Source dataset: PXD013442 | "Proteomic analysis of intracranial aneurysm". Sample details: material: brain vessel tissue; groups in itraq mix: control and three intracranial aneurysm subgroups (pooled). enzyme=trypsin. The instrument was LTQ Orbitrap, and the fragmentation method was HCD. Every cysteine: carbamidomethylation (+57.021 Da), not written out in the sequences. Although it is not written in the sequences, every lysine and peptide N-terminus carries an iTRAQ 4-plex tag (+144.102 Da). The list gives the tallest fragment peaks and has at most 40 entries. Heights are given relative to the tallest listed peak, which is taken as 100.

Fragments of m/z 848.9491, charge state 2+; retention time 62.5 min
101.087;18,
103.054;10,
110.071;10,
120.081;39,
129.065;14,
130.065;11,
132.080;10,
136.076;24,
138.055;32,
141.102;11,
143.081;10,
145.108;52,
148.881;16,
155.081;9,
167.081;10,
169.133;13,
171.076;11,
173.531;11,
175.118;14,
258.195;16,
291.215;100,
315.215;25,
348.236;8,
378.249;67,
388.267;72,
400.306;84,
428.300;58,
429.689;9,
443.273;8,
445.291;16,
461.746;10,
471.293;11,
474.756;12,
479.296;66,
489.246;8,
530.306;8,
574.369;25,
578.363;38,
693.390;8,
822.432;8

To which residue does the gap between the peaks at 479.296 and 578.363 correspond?
A gap of 99.067 fits valine (V), residue mass 99.068.

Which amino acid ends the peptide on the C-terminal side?
Lysine, i.e. K.

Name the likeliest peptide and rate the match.
  IGIFGQDEDVTSK, 0.99

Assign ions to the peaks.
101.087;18 ?,
103.054;10 ?,
110.071;10 ?,
120.081;39 immonium F,
129.065;14 ?,
130.065;11 ?,
132.080;10 ?,
136.076;24 ?,
138.055;32 ?,
141.102;11 ?,
143.081;10 ?,
145.108;52 whole tag,
148.881;16 ?,
155.081;9 ?,
167.081;10 ?,
169.133;13 ?,
171.076;11 ?,
173.531;11 ?,
175.118;14 ?,
258.195;16 b1,
291.215;100 y1,
315.215;25 b2,
348.236;8 ?,
378.249;67 y2,
388.267;72 ?,
400.306;84 a3,
428.300;58 b3,
429.689;9 ?,
443.273;8 ?,
445.291;16 ?,
461.746;10 ?,
471.293;11 ?,
474.756;12 ?,
479.296;66 y3,
489.246;8 ?,
530.306;8 ?,
574.369;25 ?,
578.363;38 y4,
693.390;8 y5,
822.432;8 y6

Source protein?
Sarcoplasmic/endoplasmic reticulum calcium ATPase 2 (ATP2A2, P16615), residues 638 to 650.

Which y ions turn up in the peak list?
y1, y2, y3, y4, y5 and y6.

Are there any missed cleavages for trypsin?
No missed cleavages.

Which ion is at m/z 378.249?
mz=378.249; ion=y2; description=the last 2 residues (SK), charge 1+